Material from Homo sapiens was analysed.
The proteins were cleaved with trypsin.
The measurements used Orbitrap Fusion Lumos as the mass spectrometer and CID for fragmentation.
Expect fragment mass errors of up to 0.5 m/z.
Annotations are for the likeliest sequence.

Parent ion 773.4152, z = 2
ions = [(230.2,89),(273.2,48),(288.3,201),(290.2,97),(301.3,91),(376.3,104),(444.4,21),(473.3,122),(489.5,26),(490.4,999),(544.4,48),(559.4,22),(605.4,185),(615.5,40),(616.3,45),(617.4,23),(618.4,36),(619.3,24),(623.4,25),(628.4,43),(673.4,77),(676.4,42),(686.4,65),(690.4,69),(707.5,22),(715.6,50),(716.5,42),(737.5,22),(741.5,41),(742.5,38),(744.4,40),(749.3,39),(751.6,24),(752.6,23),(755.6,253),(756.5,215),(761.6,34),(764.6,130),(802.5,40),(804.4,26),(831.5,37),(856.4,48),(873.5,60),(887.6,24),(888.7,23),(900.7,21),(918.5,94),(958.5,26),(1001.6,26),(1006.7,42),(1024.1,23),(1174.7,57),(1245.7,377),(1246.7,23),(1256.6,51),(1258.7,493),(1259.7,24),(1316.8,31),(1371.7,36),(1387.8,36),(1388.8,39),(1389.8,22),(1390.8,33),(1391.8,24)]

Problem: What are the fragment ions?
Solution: 1258.7 (b_10), 1245.7 (y_11), 288.3 (y_2), 764.6 (p-H2O 2+), 918.5 (b_7), 301.3 (b_1), 673.4 (b_4), 873.5 (y_8), 715.6 (y_6), 856.4 (y_8-NH3), 273.2 (a_1), 628.4 (y_5), 802.5 (y_7), 744.4 (b_5), 831.5 (b_6), 1371.7 (b_11), 1001.6 (y_9), 623.4 (y_11 2+), 1259.7 (b_10 M+1), 1246.7 (y_11 M+1), 900.7 (b_7-H2O)

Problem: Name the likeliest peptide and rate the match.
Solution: (+229.16)-APFQASSPQDLR (prob. 0.99)

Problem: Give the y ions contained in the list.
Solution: y2, y5, y6, y7, y8, y9 and y11.

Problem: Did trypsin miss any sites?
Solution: None were missed.

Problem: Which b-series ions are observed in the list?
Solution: b1, b4, b5, b6, b7, b10 and b11.

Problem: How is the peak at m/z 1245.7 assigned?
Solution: The peak at m/z 1245.7 comes from y_11, that is, the last 11 residues (PFQASSPQDLR), charge 1+.